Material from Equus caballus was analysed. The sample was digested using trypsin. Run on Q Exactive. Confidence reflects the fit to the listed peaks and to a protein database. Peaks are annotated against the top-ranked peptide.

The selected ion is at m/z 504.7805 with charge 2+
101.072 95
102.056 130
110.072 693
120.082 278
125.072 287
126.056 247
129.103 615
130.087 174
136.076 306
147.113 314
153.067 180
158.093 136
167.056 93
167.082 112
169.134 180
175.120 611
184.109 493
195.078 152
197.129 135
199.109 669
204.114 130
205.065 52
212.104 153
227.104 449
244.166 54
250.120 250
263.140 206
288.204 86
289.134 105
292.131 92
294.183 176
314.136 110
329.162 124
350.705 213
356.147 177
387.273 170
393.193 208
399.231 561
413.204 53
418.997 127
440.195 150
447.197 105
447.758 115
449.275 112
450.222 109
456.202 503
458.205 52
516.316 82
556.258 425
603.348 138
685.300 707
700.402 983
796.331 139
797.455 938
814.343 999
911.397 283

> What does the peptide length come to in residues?
Its length is 9 residues.

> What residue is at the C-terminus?
The residue is arginine (R).

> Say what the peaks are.
175.120	y1 +R
288.204	y2 +L
387.273	y3 +V
516.316	y4 +E
603.348	y5 +S
700.402	y6 +P
350.705	y6 2+
797.455	y7 +P
399.231	y7 2+
447.758	y8 2+ +P
212.104	b2 +NP
158.093	y1-NH3
195.078	b2-NH3
292.131	b3-NH3
184.109	a2
314.136	internal PSE
413.204	internal PSEV
102.056	E immonium

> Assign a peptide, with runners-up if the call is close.
NPPPSEVLR (99%)

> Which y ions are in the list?
y1, y2, y3, y4, y5, y6, y7 and y8.

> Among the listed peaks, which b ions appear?
b2.

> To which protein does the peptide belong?
Paraoxonase (PON1, F7DTV1), residues 331 to 339.